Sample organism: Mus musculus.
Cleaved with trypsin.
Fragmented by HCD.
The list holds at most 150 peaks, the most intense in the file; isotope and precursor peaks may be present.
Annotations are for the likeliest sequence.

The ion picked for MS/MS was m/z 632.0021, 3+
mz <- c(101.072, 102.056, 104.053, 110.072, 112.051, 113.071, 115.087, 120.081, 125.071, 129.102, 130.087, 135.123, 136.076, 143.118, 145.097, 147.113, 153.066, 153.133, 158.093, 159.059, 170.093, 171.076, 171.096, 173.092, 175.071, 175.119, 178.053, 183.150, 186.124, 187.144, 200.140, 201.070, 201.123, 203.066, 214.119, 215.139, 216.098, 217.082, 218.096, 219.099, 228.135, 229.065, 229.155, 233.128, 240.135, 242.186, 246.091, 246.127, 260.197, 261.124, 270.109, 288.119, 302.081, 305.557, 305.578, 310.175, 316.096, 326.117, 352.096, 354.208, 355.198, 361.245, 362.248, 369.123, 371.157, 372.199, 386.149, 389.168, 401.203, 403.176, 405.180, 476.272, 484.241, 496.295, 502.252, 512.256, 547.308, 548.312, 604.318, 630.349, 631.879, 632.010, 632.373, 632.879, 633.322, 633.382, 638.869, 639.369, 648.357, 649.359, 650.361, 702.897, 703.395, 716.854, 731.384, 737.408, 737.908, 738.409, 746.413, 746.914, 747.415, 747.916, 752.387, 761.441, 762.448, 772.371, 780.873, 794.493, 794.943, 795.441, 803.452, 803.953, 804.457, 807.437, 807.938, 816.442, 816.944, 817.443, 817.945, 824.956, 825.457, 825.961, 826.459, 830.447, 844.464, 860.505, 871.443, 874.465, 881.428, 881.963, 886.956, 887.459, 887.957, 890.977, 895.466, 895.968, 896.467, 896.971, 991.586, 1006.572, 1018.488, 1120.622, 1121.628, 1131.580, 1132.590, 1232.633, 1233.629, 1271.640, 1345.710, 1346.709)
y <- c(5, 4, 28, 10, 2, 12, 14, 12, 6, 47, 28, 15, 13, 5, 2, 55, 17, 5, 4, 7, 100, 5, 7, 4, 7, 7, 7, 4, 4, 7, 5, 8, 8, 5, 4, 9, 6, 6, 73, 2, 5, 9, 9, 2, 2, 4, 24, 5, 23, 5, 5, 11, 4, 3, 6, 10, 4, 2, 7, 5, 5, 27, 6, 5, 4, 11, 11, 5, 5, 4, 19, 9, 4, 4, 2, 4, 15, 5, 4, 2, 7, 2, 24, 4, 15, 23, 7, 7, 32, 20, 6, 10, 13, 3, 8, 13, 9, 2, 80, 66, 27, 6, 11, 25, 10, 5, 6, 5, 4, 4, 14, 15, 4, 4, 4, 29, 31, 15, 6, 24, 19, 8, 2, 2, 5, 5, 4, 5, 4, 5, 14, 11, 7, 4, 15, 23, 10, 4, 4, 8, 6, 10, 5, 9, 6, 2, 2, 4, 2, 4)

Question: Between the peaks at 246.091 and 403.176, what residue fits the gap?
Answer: The separation is 157.085, consistent with arginine (R) with citrullination at residue mass 157.085.

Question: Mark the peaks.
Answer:
immonium Q	101.072
immonium M	104.053
y(1)-H2O	129.102
y(1)-NH3	130.087
immonium Y	136.076
TA-CO internal	145.097
y(1)	147.113
TA internal	173.092
LT-CO internal	187.144
LT internal	215.139
SQ internal	216.098
DT internal	217.082
a(2)	218.096
a(2) M+1	219.099
b(2)-NH3	229.065
PY-CO internal	233.128
y(2)-H2O	242.186
b(2)	246.091
y(2)	260.197
PY internal	261.124
TAD-H2O internal	270.109
TAD internal	288.119
y(3)	361.245
y(3) M+1	362.248
SQR internal	372.199
b(3)-NH3	386.149
TADT internal	389.168
LTAD internal	401.203
b(3)	403.176
y(4)	476.272
y(5)	547.308
y(5) M+1	548.312
y(6)-H2O	630.349
y(11)++	638.869
y(11)++ M+1	639.369
y(6)	648.357
y(6) M+1	649.359
y(6) M+2	650.361
y(12)++	702.897
y(12)++ M+1	703.395
y(13)-H2O++	737.408
y(13)-H2O++ M+1	737.908
y(13)-H2O++ M+2	738.409
y(13)++	746.413
y(13)++ M+1	746.914
y(13)++ M+2	747.415
y(13)++ M+3	747.916
y(7)	761.441
y(7) M+1	762.448
y(14)-NH3++	816.442
y(14)-NH3++ M+1	816.944
y(14)-NH3++ M+2	817.443
y(14)-NH3++ M+3	817.945
y(14)++	824.956
y(14)++ M+1	825.457
y(14)++ M+2	825.961
y(14)++ M+3	826.459
y(8)	860.505
y(15)-NH3++	881.963
y(10)	1120.622
y(10) M+1	1121.628

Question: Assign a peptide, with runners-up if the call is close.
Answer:
1. NMR[Deamidated]SQRPYVLTADTLK | 0.90

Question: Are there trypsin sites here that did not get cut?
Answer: None were missed.

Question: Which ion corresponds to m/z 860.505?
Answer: That peak, m/z 860.505, is y(8): the last 8 residues (VLTADTLK), charge 1+.

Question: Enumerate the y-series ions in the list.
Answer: y1, y2, y3, y4, y5, y6, y7, y8, y10, y11, y12, y13 and y14.

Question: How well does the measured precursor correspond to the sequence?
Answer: The mass error is +3.5 ppm, as the calculated m/z is 631.9999.